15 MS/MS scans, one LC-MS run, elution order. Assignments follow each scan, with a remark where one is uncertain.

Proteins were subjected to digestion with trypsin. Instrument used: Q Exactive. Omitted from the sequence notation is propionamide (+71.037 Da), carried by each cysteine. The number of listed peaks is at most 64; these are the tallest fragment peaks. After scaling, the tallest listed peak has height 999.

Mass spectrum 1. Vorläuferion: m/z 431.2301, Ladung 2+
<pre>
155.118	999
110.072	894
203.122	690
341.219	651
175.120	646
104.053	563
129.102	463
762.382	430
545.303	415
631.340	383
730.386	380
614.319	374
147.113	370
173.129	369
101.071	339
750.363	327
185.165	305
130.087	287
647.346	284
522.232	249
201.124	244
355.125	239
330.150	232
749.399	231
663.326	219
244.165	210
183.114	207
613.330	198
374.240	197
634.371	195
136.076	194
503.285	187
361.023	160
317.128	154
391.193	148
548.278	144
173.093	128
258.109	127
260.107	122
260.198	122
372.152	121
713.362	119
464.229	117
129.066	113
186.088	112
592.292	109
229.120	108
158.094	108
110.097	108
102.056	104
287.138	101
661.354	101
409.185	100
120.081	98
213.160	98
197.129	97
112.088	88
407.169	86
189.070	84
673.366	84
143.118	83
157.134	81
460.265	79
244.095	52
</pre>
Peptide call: VMQENLK (0.98)
Mods: none
Calculated mass: 860.4426 Da
Stretches of unproven order: none
Peak labels: 203.122: a_2; 104.053: imm M; 129.102: y_1-H2O; 762.382: y_6; 631.340: y_5; 614.319: y_5-NH3; 147.113: y_1; 101.071: imm Q; 130.087: y_1-NH3; 613.330: y_5-H2O; 374.240: y_3; 503.285: y_4; 260.198: y_2; 372.152: internal QEN; 102.056: imm E

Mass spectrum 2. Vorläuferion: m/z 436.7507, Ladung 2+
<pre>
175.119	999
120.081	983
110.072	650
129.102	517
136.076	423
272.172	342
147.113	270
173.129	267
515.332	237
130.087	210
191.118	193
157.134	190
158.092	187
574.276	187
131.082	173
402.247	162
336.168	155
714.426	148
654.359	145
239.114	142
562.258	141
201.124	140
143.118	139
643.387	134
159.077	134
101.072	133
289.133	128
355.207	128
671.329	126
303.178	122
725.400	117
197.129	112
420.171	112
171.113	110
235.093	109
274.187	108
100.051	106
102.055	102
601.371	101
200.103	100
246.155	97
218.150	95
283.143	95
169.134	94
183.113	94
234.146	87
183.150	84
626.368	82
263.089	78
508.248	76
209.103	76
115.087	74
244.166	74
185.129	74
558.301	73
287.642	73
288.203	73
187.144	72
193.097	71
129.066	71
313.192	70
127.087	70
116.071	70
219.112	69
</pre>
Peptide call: AVAAGTVAGR (0.60) or none of these (0.40)
Peak labels: 175.119: y_1; 158.092: y_1-NH3; 402.247: y_4; 143.118: a_2; 303.178: y_3; 171.113: b_2

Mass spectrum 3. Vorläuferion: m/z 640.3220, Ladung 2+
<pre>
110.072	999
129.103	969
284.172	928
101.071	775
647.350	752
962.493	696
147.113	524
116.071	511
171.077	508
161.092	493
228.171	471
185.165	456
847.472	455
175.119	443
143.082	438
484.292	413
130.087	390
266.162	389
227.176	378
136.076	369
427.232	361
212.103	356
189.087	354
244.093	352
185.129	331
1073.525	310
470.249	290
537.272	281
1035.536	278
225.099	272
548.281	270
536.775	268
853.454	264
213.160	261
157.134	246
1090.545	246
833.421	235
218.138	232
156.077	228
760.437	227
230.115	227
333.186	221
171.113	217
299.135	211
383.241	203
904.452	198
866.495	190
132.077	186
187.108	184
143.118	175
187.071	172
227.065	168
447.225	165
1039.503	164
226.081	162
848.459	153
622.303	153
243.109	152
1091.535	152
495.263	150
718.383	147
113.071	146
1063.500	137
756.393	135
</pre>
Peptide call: no reliable match

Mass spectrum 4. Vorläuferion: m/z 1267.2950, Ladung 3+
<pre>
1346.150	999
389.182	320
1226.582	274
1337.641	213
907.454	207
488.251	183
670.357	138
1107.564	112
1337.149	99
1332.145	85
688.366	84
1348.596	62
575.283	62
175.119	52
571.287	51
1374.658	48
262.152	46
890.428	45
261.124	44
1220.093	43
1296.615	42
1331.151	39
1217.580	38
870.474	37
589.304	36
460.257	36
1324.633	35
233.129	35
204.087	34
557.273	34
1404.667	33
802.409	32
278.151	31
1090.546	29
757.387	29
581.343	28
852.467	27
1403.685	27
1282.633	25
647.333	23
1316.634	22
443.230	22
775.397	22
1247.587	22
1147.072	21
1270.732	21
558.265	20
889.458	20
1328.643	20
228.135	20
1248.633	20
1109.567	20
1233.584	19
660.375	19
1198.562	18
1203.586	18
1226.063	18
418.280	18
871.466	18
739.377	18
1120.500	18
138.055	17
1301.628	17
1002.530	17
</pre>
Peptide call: unidentified

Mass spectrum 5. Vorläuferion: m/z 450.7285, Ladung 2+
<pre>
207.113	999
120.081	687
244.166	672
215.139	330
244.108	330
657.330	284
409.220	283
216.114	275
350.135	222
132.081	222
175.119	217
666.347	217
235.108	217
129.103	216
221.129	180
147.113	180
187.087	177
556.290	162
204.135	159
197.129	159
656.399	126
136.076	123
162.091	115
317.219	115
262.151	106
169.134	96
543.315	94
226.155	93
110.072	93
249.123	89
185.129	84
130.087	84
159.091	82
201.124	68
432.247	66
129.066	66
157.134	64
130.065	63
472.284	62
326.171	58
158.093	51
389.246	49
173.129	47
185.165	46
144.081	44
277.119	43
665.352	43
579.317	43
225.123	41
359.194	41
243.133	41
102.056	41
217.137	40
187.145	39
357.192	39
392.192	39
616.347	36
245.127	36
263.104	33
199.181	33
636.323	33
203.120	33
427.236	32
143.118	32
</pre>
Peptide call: not identified

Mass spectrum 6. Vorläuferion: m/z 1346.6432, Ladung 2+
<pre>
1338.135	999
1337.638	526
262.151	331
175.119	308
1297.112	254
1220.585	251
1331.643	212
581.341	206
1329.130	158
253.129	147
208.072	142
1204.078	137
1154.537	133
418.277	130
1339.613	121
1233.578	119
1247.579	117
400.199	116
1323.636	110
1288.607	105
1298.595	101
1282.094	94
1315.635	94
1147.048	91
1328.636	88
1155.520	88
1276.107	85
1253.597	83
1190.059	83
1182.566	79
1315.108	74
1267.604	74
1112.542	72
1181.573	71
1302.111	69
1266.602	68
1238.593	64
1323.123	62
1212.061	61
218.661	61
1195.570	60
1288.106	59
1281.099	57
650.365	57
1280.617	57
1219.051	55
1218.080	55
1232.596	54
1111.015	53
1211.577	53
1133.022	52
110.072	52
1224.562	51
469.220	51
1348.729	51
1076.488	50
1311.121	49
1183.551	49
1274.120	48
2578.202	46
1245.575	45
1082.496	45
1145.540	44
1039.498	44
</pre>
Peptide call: unassigned

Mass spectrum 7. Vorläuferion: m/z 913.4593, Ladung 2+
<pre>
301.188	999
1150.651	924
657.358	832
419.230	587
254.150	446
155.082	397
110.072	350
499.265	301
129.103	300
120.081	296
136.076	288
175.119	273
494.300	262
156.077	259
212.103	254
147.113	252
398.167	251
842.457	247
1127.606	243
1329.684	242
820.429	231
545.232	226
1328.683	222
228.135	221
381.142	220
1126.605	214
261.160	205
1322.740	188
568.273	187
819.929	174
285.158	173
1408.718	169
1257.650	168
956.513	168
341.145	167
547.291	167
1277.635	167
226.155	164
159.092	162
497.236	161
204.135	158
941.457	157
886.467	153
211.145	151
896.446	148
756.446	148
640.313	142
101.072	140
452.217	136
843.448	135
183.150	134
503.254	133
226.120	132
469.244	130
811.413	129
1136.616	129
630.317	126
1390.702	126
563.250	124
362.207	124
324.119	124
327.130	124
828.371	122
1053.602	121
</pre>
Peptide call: no confident match

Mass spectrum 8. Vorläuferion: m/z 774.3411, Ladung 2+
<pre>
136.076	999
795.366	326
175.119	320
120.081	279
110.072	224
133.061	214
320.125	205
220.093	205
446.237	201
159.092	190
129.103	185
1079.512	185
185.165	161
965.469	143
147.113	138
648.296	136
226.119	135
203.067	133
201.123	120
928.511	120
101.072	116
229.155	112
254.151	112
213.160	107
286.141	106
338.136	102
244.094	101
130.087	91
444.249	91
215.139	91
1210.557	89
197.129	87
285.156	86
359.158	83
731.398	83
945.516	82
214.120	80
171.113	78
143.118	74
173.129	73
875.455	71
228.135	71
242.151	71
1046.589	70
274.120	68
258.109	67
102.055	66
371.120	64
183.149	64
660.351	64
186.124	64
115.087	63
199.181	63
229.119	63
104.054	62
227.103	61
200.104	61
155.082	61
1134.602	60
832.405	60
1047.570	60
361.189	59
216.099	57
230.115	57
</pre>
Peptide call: SSYMNGIFSDGVDR (0.90)
Mods: none
Calculated mass: 1546.6722 Da
Stretches of unproven order: S1-Y3, G6-I7, S9-D10, G11-D13
Peak labels: 136.076: imm Y; 795.366: y_7; 175.119: y_1; 120.081: imm F; 320.125: b_3-H2O; 446.237: y_4; 1079.512: y_10; 965.469: y_9; 648.296: y_6; 338.136: b_3; 1210.557: y_11; 285.156: internal NGI; 359.158: internal SDGV; 104.054: imm M

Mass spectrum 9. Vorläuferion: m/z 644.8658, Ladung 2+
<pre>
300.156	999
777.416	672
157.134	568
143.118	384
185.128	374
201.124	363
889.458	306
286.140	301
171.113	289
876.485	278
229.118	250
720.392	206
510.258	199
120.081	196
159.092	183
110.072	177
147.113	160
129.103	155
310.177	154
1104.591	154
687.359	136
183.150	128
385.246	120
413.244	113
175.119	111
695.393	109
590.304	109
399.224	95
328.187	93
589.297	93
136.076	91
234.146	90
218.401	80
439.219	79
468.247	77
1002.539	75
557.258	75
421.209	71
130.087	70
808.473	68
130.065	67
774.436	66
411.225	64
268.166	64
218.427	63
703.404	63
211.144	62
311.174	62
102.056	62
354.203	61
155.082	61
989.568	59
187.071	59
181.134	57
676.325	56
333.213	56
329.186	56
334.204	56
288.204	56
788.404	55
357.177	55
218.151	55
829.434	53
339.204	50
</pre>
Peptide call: no confident match

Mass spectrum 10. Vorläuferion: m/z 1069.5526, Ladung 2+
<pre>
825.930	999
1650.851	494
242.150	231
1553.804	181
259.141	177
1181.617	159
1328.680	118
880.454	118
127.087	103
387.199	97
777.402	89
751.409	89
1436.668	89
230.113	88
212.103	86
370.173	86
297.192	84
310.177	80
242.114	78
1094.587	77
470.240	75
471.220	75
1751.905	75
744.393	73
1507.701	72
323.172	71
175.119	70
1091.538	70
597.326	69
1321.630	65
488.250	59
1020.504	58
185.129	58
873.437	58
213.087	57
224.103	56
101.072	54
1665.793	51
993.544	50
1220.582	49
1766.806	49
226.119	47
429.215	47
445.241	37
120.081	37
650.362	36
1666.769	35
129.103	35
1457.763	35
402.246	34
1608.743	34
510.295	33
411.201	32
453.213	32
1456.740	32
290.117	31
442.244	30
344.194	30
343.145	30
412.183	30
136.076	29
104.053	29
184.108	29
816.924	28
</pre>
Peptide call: unidentified
Some peaks fit a peptide that may have been co-isolated: LAGMTGTADTEAFEFSSIYK (2+), giving 185.129: b_2; 242.150: b_3; 310.177: y_2; 510.295: y_4; 597.326: y_5; 744.393: y_6; 873.437: y_7; 1020.504: y_8; 1091.538: y_9; 1220.582: y_10; 1321.630: y_11; 1507.701: y_13; 1608.743: y_14; 1766.806: y_16

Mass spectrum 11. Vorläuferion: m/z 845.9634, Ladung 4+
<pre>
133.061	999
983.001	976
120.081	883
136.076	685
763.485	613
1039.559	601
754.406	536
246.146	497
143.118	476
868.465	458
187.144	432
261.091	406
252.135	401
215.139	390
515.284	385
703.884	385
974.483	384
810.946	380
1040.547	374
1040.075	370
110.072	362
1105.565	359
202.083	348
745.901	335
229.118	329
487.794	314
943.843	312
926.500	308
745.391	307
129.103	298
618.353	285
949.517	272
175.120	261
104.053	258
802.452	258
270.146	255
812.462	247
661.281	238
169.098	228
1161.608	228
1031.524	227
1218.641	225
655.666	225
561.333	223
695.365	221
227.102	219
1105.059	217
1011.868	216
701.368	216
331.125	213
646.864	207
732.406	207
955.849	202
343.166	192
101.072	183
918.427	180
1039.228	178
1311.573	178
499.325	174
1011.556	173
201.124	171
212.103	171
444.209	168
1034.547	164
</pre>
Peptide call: not identified

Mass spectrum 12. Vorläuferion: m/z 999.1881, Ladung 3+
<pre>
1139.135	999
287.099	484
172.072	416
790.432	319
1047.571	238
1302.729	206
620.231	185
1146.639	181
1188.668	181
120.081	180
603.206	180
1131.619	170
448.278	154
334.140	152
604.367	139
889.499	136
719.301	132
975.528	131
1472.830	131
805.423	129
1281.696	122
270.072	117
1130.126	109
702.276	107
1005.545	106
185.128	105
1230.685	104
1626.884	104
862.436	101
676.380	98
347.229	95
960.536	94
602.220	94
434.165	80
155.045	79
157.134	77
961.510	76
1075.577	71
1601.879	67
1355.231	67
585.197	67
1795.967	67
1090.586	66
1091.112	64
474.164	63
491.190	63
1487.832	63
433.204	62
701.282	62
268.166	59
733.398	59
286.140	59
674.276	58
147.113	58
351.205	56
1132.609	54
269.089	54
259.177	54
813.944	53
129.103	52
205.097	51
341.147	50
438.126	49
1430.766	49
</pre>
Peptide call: NGDFGEVPGITLGHEGIGVVSAVGEGVTSLK (0.99)
Mods: none
Calculated mass: 2994.5298 Da
Stretches of unproven order: N1-G2, P8-I10, T11-L12, G13-H14, G16-I17, G18-V19, G24-E25, G26-V27, S29-L30
Peak labels: 1139.135: y_24++; 287.099: b_3; 172.072: b_2; 790.432: y_8; 1047.571: y_11; 1302.729: y_14; 620.231: b_6; 1146.639: y_12; 1188.668: y_25++; 120.081: imm F; 603.206: b_6-NH3; 448.278: y_4; 334.140: internal FGE; 604.367: y_6; 889.499: y_9; 719.301: b_7; 1472.830: y_16; 1281.696: y_27++; 270.072: b_3-NH3; 1130.126: y_24-H2O++; 702.276: b_7-NH3; 1005.545: y_21++; 347.229: y_3; 960.536: y_10; 602.220: b_6-H2O; 434.165: b_4; 155.045: b_2-NH3; 1601.879: y_17; 1355.231: y_28++; 1795.967: y_19; 474.164: b_5-NH3; 491.190: b_5; 268.166: internal PGI; 286.140: internal GEV; 147.113: y_1; 269.089: b_3-H2O; 129.103: y_1-H2O; 205.097: internal FG

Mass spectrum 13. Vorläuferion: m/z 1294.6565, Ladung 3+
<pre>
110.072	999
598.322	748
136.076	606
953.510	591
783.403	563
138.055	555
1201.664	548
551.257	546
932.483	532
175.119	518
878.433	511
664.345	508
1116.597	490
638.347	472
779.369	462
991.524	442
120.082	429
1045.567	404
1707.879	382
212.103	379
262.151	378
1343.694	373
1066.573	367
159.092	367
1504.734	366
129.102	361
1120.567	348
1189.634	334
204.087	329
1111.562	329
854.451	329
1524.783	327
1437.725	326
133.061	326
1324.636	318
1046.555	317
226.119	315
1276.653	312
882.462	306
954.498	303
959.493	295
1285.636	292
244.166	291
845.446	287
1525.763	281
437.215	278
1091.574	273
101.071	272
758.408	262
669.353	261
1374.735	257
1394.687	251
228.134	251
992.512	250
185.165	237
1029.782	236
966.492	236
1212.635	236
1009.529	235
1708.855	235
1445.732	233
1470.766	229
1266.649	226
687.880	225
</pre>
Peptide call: not identified

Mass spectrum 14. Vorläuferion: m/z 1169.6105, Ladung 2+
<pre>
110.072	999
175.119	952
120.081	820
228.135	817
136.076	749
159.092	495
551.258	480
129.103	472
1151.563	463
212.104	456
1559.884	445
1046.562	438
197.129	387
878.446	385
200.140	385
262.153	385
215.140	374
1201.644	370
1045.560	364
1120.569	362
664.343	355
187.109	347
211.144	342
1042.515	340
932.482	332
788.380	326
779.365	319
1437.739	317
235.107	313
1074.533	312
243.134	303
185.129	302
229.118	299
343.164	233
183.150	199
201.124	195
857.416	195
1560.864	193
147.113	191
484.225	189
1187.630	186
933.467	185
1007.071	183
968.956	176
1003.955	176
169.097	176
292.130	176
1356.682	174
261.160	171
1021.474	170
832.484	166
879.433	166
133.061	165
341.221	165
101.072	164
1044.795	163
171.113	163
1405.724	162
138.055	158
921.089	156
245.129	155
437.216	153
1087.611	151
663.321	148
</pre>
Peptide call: unassigned

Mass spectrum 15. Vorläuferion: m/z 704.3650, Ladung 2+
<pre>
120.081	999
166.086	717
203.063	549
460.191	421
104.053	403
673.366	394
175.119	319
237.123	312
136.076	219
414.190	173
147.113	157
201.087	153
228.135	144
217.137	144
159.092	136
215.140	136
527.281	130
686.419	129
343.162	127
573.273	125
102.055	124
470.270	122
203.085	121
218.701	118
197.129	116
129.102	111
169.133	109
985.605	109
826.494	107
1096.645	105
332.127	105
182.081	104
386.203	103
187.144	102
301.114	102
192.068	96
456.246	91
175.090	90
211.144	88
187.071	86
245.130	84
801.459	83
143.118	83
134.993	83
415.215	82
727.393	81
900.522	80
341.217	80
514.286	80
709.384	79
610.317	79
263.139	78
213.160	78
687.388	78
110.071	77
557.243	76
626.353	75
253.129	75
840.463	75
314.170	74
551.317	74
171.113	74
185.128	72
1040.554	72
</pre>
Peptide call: not identified